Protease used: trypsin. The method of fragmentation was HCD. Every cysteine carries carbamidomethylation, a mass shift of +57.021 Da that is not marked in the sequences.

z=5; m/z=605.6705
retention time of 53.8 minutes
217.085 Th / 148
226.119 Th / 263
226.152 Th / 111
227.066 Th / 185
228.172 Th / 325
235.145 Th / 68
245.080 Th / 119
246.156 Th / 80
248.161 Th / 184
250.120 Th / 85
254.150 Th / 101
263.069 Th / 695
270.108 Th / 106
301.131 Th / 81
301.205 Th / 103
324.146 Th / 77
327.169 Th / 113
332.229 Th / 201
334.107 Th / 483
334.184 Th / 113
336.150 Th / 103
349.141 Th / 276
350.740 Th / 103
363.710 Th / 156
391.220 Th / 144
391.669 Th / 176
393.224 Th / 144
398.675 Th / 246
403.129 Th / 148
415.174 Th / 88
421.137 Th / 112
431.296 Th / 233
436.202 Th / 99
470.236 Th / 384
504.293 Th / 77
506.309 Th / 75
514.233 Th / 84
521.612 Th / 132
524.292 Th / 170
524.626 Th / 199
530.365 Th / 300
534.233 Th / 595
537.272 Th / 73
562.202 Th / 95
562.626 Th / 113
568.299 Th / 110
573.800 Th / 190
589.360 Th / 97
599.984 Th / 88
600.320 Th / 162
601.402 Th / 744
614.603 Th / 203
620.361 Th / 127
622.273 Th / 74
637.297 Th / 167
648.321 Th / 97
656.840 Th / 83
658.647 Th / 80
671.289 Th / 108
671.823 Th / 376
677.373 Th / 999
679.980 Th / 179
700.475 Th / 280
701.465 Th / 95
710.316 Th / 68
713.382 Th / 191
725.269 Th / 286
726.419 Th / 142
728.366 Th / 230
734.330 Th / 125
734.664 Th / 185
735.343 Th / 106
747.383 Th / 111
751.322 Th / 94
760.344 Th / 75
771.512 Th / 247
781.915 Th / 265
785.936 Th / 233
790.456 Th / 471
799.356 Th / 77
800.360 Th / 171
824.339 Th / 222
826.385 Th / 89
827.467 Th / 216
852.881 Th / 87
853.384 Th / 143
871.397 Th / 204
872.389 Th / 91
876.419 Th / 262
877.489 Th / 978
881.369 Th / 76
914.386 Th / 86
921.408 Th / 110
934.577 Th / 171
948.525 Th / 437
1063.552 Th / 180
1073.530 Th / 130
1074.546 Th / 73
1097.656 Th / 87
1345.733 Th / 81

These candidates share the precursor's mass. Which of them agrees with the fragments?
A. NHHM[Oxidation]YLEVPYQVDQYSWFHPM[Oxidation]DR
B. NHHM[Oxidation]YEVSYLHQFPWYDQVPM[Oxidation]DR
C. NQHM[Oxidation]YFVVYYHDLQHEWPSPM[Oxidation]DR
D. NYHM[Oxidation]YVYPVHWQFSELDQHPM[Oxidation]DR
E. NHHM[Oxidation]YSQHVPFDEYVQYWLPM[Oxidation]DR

Answer D: NYHM[Oxidation]YVYPVHWQFSELDQHPM[Oxidation]DR. How many b and y ions does each candidate match? 3 for A, 3 for B, 1 for C, 16 for D and 1 for E.

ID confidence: near certain, 99%
Fragment ions: 250.120 (a2+); 336.150 (y5++); 391.669 (y6-NH3++); 415.174 (b3+); 470.236 (y4-CH4SO+); 514.233 (y8++); 534.233 (y4+); 562.202 (b4+); 614.603 (y14+++); 622.273 (y10++); 671.289 (y5+); 679.980 (y16+++); 725.269 (b5+); 734.330 (y17+++); 734.664 (y17+++ M+1); 751.322 (y12-NH3++); 760.344 (b6-CH4SO+); 799.356 (y6+); 824.339 (b6+); 852.881 (y13++); 853.384 (y13++ M+1); 914.386 (y7+); 921.408 (y14++)
Probable second peptide in the scan: M[Oxidation]DASLGNLFAR (2+, m/z 605.80): 246.156 (y2+); 263.069 (b2+); 334.107 (b3+); 393.224 (y3+); 421.137 (b4+); 506.309 (y4+); 677.373 (y6+); 790.456 (y7+); 877.489 (y8+); 948.525 (y9+); 1063.552 (y10+)